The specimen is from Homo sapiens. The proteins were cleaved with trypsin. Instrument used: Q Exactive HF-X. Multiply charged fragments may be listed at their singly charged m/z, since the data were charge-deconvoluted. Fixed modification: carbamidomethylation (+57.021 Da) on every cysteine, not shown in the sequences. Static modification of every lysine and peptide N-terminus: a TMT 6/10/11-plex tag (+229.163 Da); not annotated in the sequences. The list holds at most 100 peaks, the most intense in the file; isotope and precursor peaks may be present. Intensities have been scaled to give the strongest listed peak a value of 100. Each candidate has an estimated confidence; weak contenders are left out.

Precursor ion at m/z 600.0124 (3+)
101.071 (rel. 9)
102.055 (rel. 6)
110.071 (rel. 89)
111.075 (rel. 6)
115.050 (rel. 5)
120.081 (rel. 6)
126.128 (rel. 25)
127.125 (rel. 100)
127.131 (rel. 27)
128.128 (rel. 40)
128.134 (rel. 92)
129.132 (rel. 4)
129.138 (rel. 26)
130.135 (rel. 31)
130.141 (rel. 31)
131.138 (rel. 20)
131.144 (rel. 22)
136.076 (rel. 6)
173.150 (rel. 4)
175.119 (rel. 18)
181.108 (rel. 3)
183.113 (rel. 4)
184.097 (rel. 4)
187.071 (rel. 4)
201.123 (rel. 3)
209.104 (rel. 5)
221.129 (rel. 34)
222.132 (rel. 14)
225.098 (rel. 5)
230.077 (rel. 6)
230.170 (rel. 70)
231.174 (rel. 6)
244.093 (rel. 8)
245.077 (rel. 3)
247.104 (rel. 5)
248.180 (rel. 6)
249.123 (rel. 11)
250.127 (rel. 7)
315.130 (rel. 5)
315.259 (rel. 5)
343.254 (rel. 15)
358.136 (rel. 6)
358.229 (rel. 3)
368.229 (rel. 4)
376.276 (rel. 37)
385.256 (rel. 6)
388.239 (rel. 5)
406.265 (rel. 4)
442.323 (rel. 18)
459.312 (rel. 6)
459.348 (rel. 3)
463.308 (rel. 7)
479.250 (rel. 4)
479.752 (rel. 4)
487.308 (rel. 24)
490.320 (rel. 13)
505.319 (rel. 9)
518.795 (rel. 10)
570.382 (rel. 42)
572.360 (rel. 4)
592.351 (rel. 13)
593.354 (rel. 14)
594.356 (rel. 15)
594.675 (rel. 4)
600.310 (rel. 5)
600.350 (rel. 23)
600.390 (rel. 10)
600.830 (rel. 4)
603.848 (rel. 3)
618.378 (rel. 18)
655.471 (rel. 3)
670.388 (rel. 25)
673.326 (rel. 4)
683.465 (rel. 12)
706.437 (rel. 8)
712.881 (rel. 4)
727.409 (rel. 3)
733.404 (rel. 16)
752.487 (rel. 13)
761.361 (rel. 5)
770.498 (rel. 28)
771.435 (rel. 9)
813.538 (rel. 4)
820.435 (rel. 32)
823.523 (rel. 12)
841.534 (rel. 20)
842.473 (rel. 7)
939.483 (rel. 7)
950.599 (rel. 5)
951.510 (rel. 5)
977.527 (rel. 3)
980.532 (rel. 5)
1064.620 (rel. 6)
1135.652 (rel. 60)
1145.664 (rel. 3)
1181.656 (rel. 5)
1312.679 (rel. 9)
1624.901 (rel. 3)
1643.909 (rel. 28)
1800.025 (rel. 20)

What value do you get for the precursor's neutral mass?
Computed: 1797.015 Da. Method: (m/z − 1.00728) × 3.

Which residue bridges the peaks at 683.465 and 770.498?
The match is serine (S): gap 87.033, residue mass 87.032.

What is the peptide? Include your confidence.
LVQISAHSDQNK - almost certain, 99%

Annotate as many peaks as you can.
m/z 101.071: Q immonium
m/z 110.071: H immonium
m/z 111.075: H immonium M+1
m/z 126.128: tag reporter
m/z 127.125: tag reporter
m/z 127.131: tag reporter
m/z 128.128: tag reporter
m/z 128.134: tag reporter
m/z 129.132: tag reporter
m/z 129.138: tag reporter
m/z 130.135: tag reporter
m/z 130.141: tag reporter
m/z 131.138: tag reporter
m/z 131.144: tag reporter
m/z 230.170: cleaved tag
m/z 231.174: cleaved tag M+1
m/z 315.259: a1
m/z 343.254: b1
m/z 358.136: int(DQN)
m/z 376.276: y1
m/z 442.323: b2
m/z 479.250: y6²⁺
m/z 479.752: y6²⁺ M+1
m/z 490.320: y2
m/z 570.382: b3
m/z 618.378: y3
m/z 655.471: a4
m/z 683.465: b4
m/z 733.404: y4
m/z 752.487: b5-H2O
m/z 770.498: b5
m/z 813.538: a6
m/z 820.435: y5
m/z 823.523: b6-H2O
m/z 841.534: b6
m/z 939.483: y6-H2O

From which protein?
Rho GTPase-activating protein 1 (ARHGAP1, Q07960), residues 375 to 386.

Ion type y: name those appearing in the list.
y1, y2, y3, y4, y5 and y6.

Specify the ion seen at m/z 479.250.
Ion: y6²⁺. m/z: 479.250. Corresponds to the last 6 residues (HSDQNK), charge 2+.